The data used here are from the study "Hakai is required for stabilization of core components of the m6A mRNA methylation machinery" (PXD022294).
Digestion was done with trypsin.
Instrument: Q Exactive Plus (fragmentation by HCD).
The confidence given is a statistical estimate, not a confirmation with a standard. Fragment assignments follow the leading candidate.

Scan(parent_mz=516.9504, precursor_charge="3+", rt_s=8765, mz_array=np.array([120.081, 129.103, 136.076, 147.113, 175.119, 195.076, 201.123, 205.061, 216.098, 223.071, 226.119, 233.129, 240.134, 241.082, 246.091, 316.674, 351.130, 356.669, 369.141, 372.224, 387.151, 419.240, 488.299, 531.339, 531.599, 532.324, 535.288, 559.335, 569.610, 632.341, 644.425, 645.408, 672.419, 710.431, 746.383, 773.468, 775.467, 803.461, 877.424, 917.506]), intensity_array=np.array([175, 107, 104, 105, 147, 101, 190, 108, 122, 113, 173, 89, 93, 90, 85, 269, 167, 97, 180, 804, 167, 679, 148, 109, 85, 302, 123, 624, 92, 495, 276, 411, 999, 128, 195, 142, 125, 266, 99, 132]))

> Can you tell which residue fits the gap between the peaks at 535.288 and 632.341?
gap=97.053; residue=proline (P); residue mass=97.053

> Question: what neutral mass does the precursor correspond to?
It comes to 1547.829 Da, via (m/z − 1.00728) × 3.

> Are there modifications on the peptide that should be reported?
No, nothing to report.

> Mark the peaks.
- imm F, 120.081
- y_1-H2O, 129.103
- imm Y, 136.076
- y_1, 147.113
- int(PQ), 226.119
- int(MN), 246.091
- y_5^2, 316.674
- y_3, 372.224
- b_4, 488.299
- a_5, 531.339
- y_4, 535.288
- b_5, 559.335
- y_5, 632.341
- a_6, 644.425
- b_6, 672.419
- y_6, 746.383
- a_7, 775.467
- b_7, 803.461
- y_7, 877.424
- b_8, 917.506

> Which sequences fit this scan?
RALFALMNPYPQK
Posterior probability: 99%

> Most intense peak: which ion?
The m/z 672.419 peak is b_6, meaning the first 6 residues (RALFAL), charge 1+.